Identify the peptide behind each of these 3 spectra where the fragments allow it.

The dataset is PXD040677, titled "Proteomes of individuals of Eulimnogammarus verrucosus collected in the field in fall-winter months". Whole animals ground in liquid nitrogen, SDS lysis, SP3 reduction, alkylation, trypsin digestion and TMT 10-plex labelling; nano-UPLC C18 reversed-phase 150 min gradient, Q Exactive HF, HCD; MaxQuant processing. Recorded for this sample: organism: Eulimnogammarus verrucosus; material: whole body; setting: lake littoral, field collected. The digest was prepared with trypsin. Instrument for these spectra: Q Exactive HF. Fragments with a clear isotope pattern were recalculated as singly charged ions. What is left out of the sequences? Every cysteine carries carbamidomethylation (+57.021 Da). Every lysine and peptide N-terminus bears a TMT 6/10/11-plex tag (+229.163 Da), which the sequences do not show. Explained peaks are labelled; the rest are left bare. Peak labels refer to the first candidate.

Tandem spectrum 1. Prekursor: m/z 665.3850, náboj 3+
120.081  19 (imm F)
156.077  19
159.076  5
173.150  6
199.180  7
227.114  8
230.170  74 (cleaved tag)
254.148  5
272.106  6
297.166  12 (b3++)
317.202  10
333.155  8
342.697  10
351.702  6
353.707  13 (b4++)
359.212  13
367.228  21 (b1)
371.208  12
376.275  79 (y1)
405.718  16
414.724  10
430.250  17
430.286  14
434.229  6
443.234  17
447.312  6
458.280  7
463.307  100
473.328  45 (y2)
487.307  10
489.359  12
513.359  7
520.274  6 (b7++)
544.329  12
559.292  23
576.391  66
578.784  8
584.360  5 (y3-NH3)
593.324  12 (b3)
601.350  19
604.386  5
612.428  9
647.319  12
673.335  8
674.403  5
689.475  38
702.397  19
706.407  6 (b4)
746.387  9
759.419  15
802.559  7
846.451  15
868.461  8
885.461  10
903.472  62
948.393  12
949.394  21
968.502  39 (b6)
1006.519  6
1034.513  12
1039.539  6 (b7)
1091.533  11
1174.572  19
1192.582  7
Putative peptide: HPELFDALGIAQPK
Certainty: very strong
Runners-up: none found
Observed mass: 1993.133 Da | Stretches of unproven order: P2-E3, F5-D6, L8-Q12

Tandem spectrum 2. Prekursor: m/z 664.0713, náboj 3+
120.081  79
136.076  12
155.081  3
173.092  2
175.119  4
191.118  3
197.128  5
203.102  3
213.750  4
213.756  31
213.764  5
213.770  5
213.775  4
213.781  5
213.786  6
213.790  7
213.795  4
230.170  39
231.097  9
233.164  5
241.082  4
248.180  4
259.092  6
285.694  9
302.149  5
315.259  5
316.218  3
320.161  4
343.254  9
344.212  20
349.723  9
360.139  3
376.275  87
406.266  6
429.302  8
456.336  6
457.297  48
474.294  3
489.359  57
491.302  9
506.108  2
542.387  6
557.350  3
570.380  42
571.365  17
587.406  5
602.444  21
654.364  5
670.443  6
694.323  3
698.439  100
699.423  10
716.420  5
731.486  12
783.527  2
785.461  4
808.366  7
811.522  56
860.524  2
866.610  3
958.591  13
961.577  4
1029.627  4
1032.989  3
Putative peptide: no reliable match
Observed mass: 1989.192 Da

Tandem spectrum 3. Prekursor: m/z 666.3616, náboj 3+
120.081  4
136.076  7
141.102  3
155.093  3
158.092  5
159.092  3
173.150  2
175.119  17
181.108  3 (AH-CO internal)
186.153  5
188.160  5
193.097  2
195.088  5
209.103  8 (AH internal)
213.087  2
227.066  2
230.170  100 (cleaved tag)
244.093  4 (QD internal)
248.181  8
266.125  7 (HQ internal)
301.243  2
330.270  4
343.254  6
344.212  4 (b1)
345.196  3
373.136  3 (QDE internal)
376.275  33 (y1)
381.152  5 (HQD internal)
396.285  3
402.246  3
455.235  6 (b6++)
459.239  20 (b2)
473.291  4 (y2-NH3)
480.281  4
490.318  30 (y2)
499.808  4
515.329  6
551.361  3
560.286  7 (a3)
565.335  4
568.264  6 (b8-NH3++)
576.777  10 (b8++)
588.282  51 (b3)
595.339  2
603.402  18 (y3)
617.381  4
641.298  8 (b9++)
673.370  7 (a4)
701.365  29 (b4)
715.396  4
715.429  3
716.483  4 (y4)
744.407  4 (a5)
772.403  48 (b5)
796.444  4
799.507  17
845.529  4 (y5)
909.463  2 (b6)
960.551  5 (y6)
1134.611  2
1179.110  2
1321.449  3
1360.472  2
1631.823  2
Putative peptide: NDEIAHQDELINK
Certainty: very strong
Runners-up: none found
Observed mass: 1996.063 Da | Peptide ends: one end was not made by the enzyme | Stretches of unproven order: none